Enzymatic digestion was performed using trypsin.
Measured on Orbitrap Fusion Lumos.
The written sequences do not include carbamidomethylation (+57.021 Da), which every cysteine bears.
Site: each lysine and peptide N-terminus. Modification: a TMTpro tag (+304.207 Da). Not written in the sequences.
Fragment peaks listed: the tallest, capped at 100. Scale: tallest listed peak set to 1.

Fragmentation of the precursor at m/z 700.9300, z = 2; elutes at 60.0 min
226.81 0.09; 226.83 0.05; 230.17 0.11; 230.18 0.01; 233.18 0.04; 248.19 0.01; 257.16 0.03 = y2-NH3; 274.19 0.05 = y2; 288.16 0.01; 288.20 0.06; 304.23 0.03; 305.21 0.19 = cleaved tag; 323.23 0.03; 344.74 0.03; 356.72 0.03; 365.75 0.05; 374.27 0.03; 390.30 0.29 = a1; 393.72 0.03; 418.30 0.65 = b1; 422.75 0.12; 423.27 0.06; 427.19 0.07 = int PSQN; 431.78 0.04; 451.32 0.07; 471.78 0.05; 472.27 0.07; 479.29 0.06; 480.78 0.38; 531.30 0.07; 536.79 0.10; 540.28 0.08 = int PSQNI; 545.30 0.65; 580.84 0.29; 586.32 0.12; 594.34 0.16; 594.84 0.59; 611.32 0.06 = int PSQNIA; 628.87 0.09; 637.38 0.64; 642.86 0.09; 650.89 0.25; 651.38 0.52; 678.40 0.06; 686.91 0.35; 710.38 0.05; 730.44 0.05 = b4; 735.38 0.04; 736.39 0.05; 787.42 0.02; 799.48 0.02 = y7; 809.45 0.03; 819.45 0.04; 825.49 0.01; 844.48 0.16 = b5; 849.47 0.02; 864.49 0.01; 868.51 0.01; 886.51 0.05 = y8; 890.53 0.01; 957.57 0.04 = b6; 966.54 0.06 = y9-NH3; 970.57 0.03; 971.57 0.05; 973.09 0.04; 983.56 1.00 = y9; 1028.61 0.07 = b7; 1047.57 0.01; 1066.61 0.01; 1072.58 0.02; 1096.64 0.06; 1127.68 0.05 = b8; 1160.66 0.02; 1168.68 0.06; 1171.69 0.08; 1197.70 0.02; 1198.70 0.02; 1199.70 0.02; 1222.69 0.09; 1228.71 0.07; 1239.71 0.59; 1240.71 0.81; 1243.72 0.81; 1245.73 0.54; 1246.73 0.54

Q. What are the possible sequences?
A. LPSQNIAVVR
Certainty: 99%
Close rivals: -

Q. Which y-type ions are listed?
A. y2, y7, y8 and y9.

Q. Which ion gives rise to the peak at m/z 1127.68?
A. The peak at m/z 1127.68 belongs to b8, i.e. the first 8 residues (LPSQNIAV), charge 1+.

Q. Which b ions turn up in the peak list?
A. b1, b4, b5, b6, b7 and b8.